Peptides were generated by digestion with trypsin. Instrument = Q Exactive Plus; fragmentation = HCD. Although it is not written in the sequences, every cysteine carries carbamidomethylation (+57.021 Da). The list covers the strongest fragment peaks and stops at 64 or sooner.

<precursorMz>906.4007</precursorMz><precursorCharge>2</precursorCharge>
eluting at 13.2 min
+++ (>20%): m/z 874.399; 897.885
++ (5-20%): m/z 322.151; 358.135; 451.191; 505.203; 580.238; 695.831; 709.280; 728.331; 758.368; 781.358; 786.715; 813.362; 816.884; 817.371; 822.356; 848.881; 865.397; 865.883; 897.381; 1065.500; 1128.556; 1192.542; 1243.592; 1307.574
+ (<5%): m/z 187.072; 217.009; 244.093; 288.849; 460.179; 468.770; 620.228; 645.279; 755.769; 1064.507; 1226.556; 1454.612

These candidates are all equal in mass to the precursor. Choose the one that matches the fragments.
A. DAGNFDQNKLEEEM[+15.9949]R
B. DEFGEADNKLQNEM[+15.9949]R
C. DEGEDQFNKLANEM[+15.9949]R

It's A: DAGNFDQNKLEEEM[+15.9949]R.

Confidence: confident
Labelled peaks: 187.072 (b2) | 244.093 (b3) | 322.151 (y2) | 358.135 (b4) | 451.191 (y3) | 505.203 (b5) | 580.238 (y4) | 620.228 (b6) | 645.279 (y5-CH4SO) | 709.280 (y5) | 758.368 (y6-CH4SO) | 781.358 (y13-CH4SO(2+)) | 813.362 (y13(2+)) | 816.884 (y14-CH4SO(2+)) | 822.356 (y6) | 848.881 (y14(2+)) | 874.399 (prec-CH4SO(2+)) | 897.381 (prec-H2O(2+)) | 897.885 (prec-NH3(2+)) | 1064.507 (y8) | 1128.556 (y9-CH4SO) | 1192.542 (y9) | 1243.592 (y10-CH4SO) | 1307.574 (y10)